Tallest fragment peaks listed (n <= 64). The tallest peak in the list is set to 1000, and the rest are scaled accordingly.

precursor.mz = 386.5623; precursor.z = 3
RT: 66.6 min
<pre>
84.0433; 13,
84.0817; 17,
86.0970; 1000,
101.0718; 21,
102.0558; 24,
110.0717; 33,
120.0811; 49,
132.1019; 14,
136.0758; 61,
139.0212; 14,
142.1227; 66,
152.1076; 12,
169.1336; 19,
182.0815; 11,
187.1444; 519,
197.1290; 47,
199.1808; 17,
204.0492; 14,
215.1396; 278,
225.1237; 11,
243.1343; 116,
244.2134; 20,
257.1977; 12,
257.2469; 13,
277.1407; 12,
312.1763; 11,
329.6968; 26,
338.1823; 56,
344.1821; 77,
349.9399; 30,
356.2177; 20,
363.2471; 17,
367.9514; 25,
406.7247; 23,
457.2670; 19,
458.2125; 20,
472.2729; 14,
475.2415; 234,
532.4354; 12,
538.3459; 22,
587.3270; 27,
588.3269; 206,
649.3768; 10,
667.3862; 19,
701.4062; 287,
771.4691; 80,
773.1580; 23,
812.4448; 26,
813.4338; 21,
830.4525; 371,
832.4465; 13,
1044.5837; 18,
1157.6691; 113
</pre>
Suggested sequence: ITLELIHRY
P(correct): 50%
Other candidates: ITLEIIHRY [50%]
The sequence fits with Ile and with Leu.
Identified fragments under the best match:
- y1 +Y, 182.0815
- y2 +R, 338.1823
- y3 +H, 475.2415
- y4 +I, 588.3269
- y5 +L, 701.4062
- y6 +E, 830.4525
- y7++ +L, 472.2729
- y8 +T, 1044.5837
- b2 +IT, 215.1396
- b4 +LE, 457.2670
- y3-NH3, 458.2125
- y6-H2O, 812.4448
- y6-NH3, 813.4338
- y6-H2O++, 406.7247
- b2-H2O, 197.1290
- a2, 187.1444
- precursor, 1157.6691
- int(LE-H2O), 225.1237
- int(LE), 243.1343
- int(TLE), 344.1821
- int(LEL), 356.2177
- E-H2O immonium, 84.0433
- L/I immonium, 86.0970
- E immonium, 102.0558
- H immonium, 110.0717
- Y immonium, 136.0758

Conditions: The sample comes from Homo sapiens. Undigested sample; no protease applied. Run on orbitrap.